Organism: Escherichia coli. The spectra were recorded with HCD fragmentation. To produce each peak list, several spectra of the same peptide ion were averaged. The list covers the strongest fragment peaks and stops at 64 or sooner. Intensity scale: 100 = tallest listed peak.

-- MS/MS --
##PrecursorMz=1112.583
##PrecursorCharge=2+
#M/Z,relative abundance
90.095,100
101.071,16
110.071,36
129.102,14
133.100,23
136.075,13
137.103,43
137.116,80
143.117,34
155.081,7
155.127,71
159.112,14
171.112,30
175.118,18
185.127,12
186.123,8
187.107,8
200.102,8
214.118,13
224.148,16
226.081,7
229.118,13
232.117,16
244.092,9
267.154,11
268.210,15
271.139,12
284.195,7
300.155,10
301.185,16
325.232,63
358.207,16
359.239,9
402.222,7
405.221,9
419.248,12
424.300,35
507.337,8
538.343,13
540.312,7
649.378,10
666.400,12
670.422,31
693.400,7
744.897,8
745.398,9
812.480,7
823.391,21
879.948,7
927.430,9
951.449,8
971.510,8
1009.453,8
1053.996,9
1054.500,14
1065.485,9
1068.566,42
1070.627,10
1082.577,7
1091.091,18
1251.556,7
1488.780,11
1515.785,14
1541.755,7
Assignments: y1-H2O = 137.116 | y1 = 155.127 | imm H = 110.071 | imm Q = 101.071 | b2 = 229.118 | imm Y = 136.075 | b3 = 300.155 | y14-NH3++ isotope = 745.398 | y3 = 405.221 | b8 = 927.430 | y14-NH3++ = 744.897 | y7 = 812.480
Matches:
1. LDAQQYHALTVGDK(+8.01)GTLSYK(+8.01) - 90%
PTMs: a heavy SILAC label on K14 and a heavy SILAC label on K20; Calculated monoisotopic mass: 2223.1506 Da; Matched intensity: 24%; Protein match: Uncharacterized protein YhhM (yhhM, P37615); Protein positions: 89-108; Protein's organism: Escherichia coli